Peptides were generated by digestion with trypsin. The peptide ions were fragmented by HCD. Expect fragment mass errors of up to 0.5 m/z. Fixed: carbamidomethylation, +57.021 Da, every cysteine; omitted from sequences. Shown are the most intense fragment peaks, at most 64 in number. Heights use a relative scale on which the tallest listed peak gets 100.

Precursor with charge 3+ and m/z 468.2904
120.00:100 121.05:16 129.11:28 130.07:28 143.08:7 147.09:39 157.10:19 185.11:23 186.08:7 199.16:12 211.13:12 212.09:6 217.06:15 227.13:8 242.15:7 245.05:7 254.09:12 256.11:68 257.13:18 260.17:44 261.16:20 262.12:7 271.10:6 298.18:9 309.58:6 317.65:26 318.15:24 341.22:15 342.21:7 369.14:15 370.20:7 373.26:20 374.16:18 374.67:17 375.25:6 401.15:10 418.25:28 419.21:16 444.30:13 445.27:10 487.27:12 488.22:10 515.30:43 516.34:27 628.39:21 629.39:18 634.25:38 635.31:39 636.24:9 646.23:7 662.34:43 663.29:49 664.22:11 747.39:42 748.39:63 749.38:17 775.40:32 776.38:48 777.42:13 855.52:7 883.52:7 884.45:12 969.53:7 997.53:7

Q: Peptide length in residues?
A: Its length is 12 residues.

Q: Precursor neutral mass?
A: 1401.849 Da. Working: subtract the proton mass 1.00728 from the m/z, then multiply by 3.

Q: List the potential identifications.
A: FNRPFLIAAILK (99%)

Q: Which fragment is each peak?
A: 120.00 = Imm-F, 129.11 = y(1)-H2O, 130.07 = y(1)-NH3, 147.09 = y(1), 242.15 = y(2)-H2O, 245.05 = b(2)-NH3, 260.17 = y(2), 262.12 = b(2), 373.26 = y(3), 401.15 = b(3)-NH3, 418.25 = b(3), 444.30 = y(4), 487.27 = a(4), 515.30 = y(5), 628.39 = y(6) or y(11)^2+, 662.34 = b(5), 775.40 = b(6)

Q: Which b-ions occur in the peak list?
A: b2, b3, b5 and b6.

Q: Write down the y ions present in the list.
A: y1, y2, y3, y4 and y5.

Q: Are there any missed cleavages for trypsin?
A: No, none.